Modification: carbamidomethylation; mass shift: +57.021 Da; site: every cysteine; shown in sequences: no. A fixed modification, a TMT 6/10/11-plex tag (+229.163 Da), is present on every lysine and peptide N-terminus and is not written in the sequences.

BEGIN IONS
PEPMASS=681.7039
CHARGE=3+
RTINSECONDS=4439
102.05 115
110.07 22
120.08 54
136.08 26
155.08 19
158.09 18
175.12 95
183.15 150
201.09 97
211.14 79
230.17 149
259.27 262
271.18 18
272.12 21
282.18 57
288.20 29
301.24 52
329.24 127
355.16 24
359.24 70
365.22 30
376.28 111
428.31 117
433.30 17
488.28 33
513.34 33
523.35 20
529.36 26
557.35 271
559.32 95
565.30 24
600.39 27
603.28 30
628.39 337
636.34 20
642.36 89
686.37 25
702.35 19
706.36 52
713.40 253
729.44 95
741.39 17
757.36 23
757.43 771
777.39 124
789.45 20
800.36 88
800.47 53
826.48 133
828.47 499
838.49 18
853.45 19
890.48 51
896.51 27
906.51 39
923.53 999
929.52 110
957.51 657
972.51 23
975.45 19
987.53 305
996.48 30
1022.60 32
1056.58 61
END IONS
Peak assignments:
175.12: y(1) +R
288.20: y(2) +L
359.24: y(3) +A
488.28: y(4) +E
559.32: y(5) +A
706.36: y(6) +M[Oxidation]
777.39: y(7) +A
890.48: y(8) +L
987.53: y(9) +P
329.24: b(1) +V
428.31: b(2) +V
557.35: b(3) +E
628.39: b(4) +A
757.43: b(5) +E
828.47: b(6) +A
957.51: b(7) +E
1056.58: b(8) +V
158.09: y(1)-NH3
271.18: y(2)-NH3
642.36: y(6)-CH4SO
713.40: y(7)-CH4SO
826.48: y(8)-CH4SO
923.53: y(9)-CH4SO
1022.60: y(10)-CH4SO
301.24: a(1)
529.36: a(3)
600.39: a(4)
729.44: a(5)
800.47: a(6)
929.52: a(7)
183.15: internal PL-CO
201.09: internal EA
211.14: internal PL
272.12: internal AEA
282.18: internal PLA
102.05: E immonium
230.17: cleaved tag
What it could be:
1) VVEAEAEVPLAM[Oxidation]AEALR: 99%
Elemental formula: C86[13C]4H152N21[15N]O29S
Calculated mass: 2042.0921 Da
Mass error: -1.1 ppm
Share of listed intensity explained: 86%
Backbone bonds with an ion: 16 of 16
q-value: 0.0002
Protein match: Flotillin-like protein FloA (floA, P54466)
Protein positions: 276-292
Protein's organism: Bacillus subtilis
Residues whose order the peaks leave open: none

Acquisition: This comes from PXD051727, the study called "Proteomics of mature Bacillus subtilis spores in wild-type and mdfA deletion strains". The material is from Bacillus subtilis PY79. Sample conditions: strain: PY79; material: mature spores; extract: high pH reversed-phase peptide fraction; fraction: 1. Proteins were cut into peptides with trypsin. Note that the instrument was Orbitrap Fusion.